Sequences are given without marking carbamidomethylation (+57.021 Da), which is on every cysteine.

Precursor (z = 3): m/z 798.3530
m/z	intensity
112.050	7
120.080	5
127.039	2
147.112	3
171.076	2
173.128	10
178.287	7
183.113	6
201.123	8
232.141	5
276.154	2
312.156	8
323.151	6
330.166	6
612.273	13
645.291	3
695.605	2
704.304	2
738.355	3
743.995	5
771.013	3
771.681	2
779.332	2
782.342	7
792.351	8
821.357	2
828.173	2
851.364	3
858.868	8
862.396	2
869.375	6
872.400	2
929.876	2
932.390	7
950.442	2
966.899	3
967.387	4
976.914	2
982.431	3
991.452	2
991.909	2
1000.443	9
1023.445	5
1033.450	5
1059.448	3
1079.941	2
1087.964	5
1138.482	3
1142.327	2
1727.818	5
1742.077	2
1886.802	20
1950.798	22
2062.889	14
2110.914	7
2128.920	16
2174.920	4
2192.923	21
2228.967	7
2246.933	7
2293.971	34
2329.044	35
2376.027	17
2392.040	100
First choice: VTELSM[+15.9949]SLNDSNNTSQTLQEK, carrying a calcium ion in place of two protons (+37.947 Da) at an undetermined site, 40%
Precursor neutral mass: 2392.037 Da
Fragment assignments: y1 = 147.112, y2 = 276.154, y15(2+) = 858.868, y16(2+) = 932.390, y17 = 1950.798, y19 = 2192.923, y20 = 2293.971, b2 = 201.123, b3 = 330.166, b20 = 2246.933, y17-64 = 1886.802, y17-18(2+) = 966.899, y17-17(2+) = 967.387, y18-18(2+) = 1023.445, y19-64 = 2128.920, y19-18 = 2174.920, y19-18(2+) = 1087.964, y20-18(2+) = 1138.482, b2-18 = 183.113, b3-18 = 312.156, a2 = 173.128, precursor-18(3+) = 792.351

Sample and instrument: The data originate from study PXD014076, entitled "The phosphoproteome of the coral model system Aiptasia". Source organism: Exaiptasia diaphana. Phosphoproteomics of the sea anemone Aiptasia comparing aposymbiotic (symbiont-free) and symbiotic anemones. Conditions of this sample: material: whole anemones; extract: TiO2 phosphopeptide enrichment after high pH fractionation. Protease for the digest: trypsin. Fragments with a clear isotope pattern were recalculated as singly charged ions.